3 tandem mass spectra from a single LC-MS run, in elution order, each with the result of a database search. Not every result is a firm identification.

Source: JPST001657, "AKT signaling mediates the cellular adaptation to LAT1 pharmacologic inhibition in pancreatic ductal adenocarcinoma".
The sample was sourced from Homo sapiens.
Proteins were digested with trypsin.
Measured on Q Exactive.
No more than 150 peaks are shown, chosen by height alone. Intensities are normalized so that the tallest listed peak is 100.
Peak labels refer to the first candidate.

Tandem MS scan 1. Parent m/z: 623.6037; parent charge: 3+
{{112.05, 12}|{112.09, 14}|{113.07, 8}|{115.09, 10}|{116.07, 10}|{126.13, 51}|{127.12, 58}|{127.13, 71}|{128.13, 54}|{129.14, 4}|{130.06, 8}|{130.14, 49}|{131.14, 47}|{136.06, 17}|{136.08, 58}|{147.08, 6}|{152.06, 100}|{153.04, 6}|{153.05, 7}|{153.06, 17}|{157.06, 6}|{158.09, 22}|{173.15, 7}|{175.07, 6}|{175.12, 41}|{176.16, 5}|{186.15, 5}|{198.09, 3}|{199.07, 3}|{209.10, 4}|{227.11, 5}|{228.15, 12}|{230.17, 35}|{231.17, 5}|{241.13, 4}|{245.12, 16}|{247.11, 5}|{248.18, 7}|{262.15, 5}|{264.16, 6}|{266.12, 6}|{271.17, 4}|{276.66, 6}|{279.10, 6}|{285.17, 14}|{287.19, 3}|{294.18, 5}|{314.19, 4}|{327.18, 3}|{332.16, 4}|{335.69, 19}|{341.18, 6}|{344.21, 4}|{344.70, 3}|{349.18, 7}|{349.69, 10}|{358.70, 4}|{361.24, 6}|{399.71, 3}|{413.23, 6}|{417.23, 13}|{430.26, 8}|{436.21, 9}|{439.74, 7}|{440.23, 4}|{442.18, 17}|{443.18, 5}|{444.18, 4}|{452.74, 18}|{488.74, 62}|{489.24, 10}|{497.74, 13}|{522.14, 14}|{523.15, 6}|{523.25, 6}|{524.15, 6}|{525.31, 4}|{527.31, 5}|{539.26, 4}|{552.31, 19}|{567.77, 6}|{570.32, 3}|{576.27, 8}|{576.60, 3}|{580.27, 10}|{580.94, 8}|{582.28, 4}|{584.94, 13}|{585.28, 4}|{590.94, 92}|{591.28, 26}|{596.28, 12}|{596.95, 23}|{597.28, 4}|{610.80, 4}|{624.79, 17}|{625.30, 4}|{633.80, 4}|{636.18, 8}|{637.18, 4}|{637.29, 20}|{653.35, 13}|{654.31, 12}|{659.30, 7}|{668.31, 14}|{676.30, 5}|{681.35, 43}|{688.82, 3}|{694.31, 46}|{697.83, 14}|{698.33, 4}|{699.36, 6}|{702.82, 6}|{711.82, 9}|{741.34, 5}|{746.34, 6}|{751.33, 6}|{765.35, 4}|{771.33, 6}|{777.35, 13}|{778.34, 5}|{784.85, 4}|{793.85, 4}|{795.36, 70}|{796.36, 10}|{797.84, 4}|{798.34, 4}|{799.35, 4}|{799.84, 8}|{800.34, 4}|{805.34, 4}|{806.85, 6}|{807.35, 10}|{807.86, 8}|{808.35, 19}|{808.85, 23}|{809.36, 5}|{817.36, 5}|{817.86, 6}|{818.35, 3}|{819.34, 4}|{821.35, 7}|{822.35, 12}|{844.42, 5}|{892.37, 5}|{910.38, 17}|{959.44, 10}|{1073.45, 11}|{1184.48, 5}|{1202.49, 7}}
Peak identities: 112.09 immonium R-NH3, 126.13 reporter, 127.12 reporter, 127.13 reporter, 128.13 reporter, 129.14 reporter, 130.14 reporter, 131.14 reporter, 136.08 immonium Y, 147.08 int(SS-CO), 157.06 int(SS-H2O), 158.09 y1-NH3, 175.07 int(SS), 175.12 y1, 230.17 intact tag, 231.17 intact tag isotope, 245.12 y2-NH3, 262.15 y2, 279.10 int(YD), 285.17 b4-H3PO4++, 287.19 b1, 332.16 y3-NH3, 344.21 b2, 349.18 y3, 349.69 b5-H3PO4++, 413.23 b3-H3PO4, 436.21 y4, 488.74 b7-H3PO4++, 489.24 b7-H3PO4++ isotope, 523.25 y5, 539.26 b8-H3PO4++, 567.77 b9-H3PO4++, 580.27 y6, 590.94 p-H3PO4+++, 591.28 p-H3PO4+++ isotope, 596.28 b10-H3PO4++, 637.29 y7, 668.31 b12-H3PO4++, 676.30 y8-H2O, 694.31 y8, 711.82 b13-H3PO4++, 777.35 y9-H2O, 778.34 b5-H2O, 795.36 y9, 796.36 y9 isotope, 892.37 y10-H2O, 910.38 y10, 1073.45 y11, 1184.48 y12-H2O, 1202.49 y12
Sequences that fit:
* [TMT6plex]-GGS[Phospho]REYDTGGGSSSSR (99%)
Theoretical neutral mass: 1867.7901 Da; Bond coverage: 14 of 15; Protein: RNA-binding protein 15 (RBM15, Q96T37); Taxon: Homo sapiens

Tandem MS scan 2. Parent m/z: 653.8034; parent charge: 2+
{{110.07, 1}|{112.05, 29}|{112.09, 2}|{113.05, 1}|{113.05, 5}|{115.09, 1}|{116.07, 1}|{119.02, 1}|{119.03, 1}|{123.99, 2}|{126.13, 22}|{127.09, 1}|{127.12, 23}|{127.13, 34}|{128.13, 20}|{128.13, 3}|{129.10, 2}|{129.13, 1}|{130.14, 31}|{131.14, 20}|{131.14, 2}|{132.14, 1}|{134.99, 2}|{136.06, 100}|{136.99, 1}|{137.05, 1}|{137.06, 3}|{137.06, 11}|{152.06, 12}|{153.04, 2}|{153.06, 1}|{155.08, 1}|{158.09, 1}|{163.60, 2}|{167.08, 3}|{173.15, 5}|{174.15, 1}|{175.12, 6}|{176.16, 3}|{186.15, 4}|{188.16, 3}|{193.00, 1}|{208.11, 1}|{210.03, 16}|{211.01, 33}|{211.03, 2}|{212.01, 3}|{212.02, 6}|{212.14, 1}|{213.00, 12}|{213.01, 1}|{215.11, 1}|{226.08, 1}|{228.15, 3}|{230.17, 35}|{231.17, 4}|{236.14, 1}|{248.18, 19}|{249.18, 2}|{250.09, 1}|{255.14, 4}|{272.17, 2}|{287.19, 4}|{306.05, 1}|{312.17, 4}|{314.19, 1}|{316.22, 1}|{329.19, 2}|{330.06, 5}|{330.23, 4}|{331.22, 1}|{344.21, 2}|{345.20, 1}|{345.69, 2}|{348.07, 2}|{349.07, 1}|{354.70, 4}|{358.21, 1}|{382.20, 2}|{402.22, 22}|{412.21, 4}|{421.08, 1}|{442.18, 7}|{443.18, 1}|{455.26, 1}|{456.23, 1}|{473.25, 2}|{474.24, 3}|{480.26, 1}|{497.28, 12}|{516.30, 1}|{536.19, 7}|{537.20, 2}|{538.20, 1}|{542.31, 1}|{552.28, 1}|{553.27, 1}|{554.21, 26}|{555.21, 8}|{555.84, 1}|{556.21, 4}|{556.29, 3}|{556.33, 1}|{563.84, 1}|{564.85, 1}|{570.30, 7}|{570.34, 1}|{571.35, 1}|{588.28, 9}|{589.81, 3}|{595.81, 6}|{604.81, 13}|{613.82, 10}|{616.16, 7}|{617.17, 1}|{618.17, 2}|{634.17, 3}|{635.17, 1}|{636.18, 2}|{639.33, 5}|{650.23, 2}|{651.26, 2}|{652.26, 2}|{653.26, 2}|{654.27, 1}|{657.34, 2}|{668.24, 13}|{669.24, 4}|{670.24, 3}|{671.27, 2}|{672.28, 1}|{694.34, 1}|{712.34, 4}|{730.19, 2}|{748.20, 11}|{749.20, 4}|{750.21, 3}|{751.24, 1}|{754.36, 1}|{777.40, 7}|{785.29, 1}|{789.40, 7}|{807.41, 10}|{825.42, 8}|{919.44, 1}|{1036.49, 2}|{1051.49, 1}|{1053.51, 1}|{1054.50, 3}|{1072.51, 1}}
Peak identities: 112.09 immonium R-NH3, 126.13 reporter, 127.12 reporter, 127.13 reporter, 128.13 reporter, 128.13 reporter, 129.13 reporter, 130.14 reporter, 131.14 reporter, 131.14 reporter, 132.14 reporter isotope, 158.09 y1-NH3, 175.12 y1, 230.17 intact tag, 231.17 intact tag isotope, 255.14 y2-NH3, 272.17 y2, 287.19 b1, 312.17 y3-NH3, 329.19 y3, 402.22 b2, 480.26 y5-NH3, 497.28 y5, 556.29 b4, 604.81 p-H3PO4++, 712.34 b6-H3PO4, 807.41 y9-H3PO4
Sequences that fit:
* [TMT6plex]-GDPGSS[Phospho]PAGPR (70%)
* [TMT6plex]-GDPGS[Phospho]SPAGPR (20%)
Too few site-determining ions to place the modification firmly.
Protein: Calcium-binding and coiled-coil domain-containing protein 1 (CALCOCO1, Q9P1Z2); Taxon: Homo sapiens

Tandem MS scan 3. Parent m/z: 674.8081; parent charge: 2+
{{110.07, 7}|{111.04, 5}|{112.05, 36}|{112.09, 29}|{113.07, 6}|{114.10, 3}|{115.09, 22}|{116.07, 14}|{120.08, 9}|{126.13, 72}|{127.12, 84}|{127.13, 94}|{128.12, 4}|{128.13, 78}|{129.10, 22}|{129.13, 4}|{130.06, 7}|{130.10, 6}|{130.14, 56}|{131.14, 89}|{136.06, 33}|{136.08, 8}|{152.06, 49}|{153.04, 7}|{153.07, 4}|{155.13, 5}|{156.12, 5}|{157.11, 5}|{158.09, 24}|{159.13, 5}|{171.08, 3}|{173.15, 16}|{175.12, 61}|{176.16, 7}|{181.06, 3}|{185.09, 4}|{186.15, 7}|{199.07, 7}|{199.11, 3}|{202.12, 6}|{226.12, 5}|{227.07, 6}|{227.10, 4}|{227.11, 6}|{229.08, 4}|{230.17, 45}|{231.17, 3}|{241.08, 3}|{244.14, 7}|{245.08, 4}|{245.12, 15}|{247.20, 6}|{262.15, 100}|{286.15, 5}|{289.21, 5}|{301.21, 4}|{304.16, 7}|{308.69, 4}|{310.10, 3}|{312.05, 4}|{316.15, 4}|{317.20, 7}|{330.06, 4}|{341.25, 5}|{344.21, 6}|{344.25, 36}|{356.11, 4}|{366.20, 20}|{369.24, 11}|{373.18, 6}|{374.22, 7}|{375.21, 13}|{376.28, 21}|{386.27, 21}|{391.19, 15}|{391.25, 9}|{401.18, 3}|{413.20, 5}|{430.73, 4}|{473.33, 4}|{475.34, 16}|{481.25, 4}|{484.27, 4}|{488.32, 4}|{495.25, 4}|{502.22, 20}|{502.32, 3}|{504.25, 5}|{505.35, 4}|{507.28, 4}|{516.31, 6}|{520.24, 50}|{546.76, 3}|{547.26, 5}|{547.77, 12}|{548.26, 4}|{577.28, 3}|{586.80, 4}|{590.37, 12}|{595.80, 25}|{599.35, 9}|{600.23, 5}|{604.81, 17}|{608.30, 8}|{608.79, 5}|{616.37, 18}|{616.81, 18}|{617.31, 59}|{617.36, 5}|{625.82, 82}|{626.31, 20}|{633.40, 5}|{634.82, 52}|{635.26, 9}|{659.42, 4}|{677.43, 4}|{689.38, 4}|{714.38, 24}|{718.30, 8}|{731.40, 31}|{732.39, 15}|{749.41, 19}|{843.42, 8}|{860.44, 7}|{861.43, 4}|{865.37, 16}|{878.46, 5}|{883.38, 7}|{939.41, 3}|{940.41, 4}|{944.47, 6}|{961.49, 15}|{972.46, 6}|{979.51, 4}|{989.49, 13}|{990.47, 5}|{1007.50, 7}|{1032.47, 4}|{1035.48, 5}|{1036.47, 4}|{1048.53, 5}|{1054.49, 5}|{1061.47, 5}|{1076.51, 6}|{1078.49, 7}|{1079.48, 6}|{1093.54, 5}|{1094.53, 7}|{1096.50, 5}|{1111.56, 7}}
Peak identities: 112.09 immonium R-NH3, 120.08 immonium F, 126.13 reporter, 127.12 reporter, 127.13 reporter, 128.12 reporter, 128.13 reporter, 129.13 reporter, 130.14 reporter, 131.14 reporter, 157.11 y1-H2O, 158.09 y1-NH3, 175.12 y1, 230.17 intact tag, 231.17 intact tag isotope, 244.14 y2-H2O, 245.12 y2-NH3, 262.15 y2, 366.20 b4-H3PO4++, 373.18 y3-H2O, 386.27 b1, 391.19 y3, 430.73 b5-H3PO4++, 495.25 b6-H3PO4++, 502.22 y4-H2O, 505.35 a2, 516.31 b2-NH3, 520.24 y4, 616.37 b3-H3PO4, 625.82 p-H3PO4++, 635.26 y5, 718.30 y6-H3PO4, 731.40 b4-H3PO4, 860.44 b5-H3PO4, 865.37 y7-H3PO4, 940.41 b5-H2O, 989.49 b6-H3PO4, 1076.51 b7-H3PO4
Sequences that fit:
* [TMT6plex]-RFT[Phospho]DEESR (55%)
* [TMT6plex]-RFTDEES[Phospho]R (45%)
Too few site-determining ions to place the modification firmly.
Protein: Bcl-2-associated transcription factor 1 (BCLAF1, Q9NYF8); Taxon: Homo sapiens